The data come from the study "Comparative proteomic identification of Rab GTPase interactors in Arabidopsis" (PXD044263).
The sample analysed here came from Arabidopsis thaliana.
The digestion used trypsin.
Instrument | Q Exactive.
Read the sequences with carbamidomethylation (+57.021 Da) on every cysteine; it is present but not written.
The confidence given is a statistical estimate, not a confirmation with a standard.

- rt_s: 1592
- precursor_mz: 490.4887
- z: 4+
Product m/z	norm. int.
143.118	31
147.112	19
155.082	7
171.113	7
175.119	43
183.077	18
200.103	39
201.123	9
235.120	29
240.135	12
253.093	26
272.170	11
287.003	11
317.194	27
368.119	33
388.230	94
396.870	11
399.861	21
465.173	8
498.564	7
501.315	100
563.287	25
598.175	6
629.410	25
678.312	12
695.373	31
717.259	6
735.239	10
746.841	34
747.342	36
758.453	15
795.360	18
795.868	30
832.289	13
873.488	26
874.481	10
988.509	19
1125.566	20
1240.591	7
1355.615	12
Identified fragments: 175.12 = y1, 317.19 = y3, 388.23 = y4, 501.32 = y5, 629.41 = y6, 758.45 = y7, 873.49 = y8, 988.51 = y9, 1125.57 = y10, 563.29 = y10^2+, 1240.59 = y11, 1355.62 = y12, 678.31 = y12^2+, 746.84 = y13^2+, 171.11 = b2, 143.12 = a2, 200.10 = internal-AQ, 235.12 = internal-PH, 253.09 = internal-HD, 368.12 = internal-HDD, 465.17 = internal-PHDD, 717.26 = internal-PHDDHD, 747.34 = y13^2+ isotope
Proposed sequence: VAQAPHDDHDDEKLAAAR - 99%
PTMs: none | Elemental formula: C81H127N27O30 | Monoisotopic mass: 1957.9242 Da | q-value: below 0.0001 | Precursor neutral mass: 1957.926 Da | Order taken from the database: V1-A2, Q3-P5